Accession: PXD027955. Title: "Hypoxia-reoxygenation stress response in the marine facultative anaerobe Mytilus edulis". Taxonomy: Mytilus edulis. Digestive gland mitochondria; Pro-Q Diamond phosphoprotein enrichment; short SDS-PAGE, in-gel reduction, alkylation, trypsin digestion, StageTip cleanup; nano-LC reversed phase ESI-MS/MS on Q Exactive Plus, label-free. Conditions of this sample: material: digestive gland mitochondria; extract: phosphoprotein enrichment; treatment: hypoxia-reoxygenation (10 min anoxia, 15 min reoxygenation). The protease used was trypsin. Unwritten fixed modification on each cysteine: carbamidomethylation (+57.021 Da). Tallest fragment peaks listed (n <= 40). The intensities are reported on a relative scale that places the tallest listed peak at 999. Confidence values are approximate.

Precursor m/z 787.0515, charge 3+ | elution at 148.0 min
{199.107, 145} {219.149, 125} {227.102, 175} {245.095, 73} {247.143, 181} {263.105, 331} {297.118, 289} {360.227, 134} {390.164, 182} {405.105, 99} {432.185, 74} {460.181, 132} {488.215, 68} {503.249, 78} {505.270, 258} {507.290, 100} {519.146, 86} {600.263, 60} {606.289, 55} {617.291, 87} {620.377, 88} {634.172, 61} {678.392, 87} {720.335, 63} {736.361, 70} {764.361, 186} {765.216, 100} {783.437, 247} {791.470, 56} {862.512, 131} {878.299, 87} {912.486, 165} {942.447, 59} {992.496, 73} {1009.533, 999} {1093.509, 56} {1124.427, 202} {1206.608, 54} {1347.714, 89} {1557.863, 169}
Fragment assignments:
- 199.107: PE-CO internal
- 219.149: a2
- 227.102: PE internal
- 247.143: b2
- 360.227: b3
- 390.164: PEY internal
- 405.105: CED internal
- 503.249: IPEY internal
- 505.270: y8²⁺
- 507.290: y4
- 519.146: DNCE internal
- 606.289: b5
- 617.291: PEYLN internal
- 620.377: y5
- 720.335: b6
- 764.361: PEYLNF internal
- 783.437: y6
- 912.486: y7
- 992.496: y8-NH3
- 1009.533: y8
- 1124.427: b9
Peptide call: VFIMDNCEDLIPEYLNFVK (99%)
Molecular formula: C108H163N23O32S2 | Monoisotopic mass: 2358.1276 Da | Mass error: +2.2 ppm | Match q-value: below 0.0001 | Protein match: HSP90A (MEDL_57432, A0A8S3UNI6) | Order not shown by the fragments: V1-F2, M4-D5, C7-D9, N16-K19
Probably co-isolated: QGQYVPMPIEEQVAIIYAGVR (3+, m/z 787.74): y6 678.392, y7 791.470, y8 862.512, y12 1347.714, y14 1557.863